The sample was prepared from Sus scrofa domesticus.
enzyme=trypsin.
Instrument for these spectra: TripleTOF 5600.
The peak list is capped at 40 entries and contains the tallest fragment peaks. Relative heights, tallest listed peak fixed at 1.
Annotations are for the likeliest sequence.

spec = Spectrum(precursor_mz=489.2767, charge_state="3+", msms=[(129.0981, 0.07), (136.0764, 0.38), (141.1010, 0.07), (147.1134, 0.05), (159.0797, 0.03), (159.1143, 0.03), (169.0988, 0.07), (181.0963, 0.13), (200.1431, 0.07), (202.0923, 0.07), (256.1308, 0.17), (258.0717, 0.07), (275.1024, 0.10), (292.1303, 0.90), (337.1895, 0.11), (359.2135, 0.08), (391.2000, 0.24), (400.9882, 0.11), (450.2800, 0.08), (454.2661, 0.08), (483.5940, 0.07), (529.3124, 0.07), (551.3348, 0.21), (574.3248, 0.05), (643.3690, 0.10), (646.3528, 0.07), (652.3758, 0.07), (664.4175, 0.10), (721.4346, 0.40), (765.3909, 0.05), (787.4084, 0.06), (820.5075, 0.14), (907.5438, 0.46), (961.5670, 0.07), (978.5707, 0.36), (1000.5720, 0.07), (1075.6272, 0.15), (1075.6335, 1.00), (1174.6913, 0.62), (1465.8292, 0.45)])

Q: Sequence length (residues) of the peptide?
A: Residues: 13.

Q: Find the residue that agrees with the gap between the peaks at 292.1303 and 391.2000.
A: Gap: 99.0697 | Match: valine (V) | Residue mass: 99.0684

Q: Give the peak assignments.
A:
mz,ion
292.1303,b2
1174.6913,y11
907.5438,y8
721.4346,y6
136.0764,imm Y
978.5707,y9
391.2000,b3
551.3348,y4
256.1308,int. PAS
1075.6272,y10
820.5075,y7
643.3690,y12-NH3++
275.1024,b2-NH3
664.4175,y5
359.2135,y10+++
454.2661,y8++
450.2800,y3
483.5940,p-NH3+++
141.1010,int. PA-CO
169.0988,int. PA
529.3124,y10-H2O++
646.3528,b12++

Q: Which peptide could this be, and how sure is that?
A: YQVPASVGLTFKR [99%]